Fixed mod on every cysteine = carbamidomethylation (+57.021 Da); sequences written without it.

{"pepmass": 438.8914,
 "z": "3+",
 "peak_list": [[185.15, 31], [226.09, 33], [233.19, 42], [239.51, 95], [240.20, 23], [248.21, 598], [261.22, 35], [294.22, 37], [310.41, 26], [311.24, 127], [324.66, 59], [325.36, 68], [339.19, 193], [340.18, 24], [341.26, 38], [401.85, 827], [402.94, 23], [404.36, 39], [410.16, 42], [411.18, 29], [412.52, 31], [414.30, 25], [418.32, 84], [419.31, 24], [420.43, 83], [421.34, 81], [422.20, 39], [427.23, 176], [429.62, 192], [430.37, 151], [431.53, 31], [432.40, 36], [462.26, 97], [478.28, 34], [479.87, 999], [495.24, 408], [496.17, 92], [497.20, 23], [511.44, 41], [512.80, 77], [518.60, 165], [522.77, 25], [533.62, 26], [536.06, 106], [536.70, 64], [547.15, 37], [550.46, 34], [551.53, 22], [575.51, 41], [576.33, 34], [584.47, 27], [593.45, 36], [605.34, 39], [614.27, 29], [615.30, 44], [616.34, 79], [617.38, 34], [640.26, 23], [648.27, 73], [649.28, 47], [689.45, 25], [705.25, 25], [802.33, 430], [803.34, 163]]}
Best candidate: ENLRPGWWEK
Assignment confidence: firm, 99%
Modifications: none
Molecular formula: C61H87N17O16
Cleavages seen: 6 of 9
Neutral mass: 1313.652 Da
Order not fixed by the main ion series: E1-N2, W8-K10
Labelled peaks:
b3-H2O: 339.19
y6(2+): 401.85
b7-H2O(2+): 418.32
b7(2+): 427.23
y3: 462.26
y7(2+): 479.87
b4-H2O: 495.24
b4-H2O iso1: 496.17
y8(2+): 536.06
y4: 648.27
y5: 705.25
y6: 802.33
y6 iso1: 803.34

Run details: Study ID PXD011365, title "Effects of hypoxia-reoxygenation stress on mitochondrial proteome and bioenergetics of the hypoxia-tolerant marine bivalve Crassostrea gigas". Organism: Magallana gigas. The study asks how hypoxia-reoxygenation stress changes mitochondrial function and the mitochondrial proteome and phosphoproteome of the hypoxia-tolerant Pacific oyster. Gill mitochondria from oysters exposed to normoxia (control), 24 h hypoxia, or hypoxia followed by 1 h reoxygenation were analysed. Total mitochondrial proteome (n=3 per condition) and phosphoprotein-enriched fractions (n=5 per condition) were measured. Experimental condition: material: gill mitochondria; extract: phosphoprotein-enriched mitochondrial proteins. The proteins underwent trypsin digestion. The fragment scans are low resolution (about ±0.5 m/z).